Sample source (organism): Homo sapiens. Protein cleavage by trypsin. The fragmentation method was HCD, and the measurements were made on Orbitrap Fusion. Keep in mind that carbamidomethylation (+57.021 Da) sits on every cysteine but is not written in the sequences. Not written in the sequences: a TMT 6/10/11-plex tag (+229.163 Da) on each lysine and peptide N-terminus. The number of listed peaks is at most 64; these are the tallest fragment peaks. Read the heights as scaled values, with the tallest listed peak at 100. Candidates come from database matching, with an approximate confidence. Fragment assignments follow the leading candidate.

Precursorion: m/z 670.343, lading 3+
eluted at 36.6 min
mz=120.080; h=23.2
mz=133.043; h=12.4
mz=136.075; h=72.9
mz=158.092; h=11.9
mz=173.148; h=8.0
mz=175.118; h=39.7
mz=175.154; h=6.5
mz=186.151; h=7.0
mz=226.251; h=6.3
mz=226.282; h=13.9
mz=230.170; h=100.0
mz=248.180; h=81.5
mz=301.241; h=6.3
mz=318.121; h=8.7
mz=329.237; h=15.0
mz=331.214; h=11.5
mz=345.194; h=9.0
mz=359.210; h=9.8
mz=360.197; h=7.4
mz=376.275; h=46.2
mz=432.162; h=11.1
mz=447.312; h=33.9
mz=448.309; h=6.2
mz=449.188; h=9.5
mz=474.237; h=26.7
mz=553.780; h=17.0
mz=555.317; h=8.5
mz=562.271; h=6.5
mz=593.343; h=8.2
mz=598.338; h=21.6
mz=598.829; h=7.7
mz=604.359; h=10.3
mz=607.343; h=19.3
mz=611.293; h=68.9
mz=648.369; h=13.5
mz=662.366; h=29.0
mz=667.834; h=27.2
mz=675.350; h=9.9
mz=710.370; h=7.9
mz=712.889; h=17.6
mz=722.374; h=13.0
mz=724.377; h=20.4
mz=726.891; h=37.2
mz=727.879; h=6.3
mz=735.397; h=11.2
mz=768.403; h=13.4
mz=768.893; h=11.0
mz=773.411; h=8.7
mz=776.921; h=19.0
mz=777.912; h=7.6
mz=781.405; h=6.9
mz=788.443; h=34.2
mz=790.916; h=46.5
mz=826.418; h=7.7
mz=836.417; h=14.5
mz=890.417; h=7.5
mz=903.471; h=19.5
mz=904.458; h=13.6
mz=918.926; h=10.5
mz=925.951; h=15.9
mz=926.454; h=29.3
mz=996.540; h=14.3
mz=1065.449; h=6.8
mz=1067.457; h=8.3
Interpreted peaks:
  230.170 whole tag
  611.293 b6^2
  175.118 y1
  788.443 y6
  667.834 b7^2
  474.237 b2
  724.377 b8^2
  903.471 y7
  553.780 b5^2
  133.043 immonium C(cam)
  158.092 y1-NH3
  331.214 a1
  432.162 y3-NH3
  675.350 y5
  359.210 b1
  449.188 y3
  318.121 y2-NH3
  562.271 y4
Peptide call: EDCKDDILINCR
Assignment confidence: confident
Elemental formula: C77[13C]8H143N21[15N]2O28S2
Bonds covered: 8 of 11
Measured neutral mass: 2008.007 Da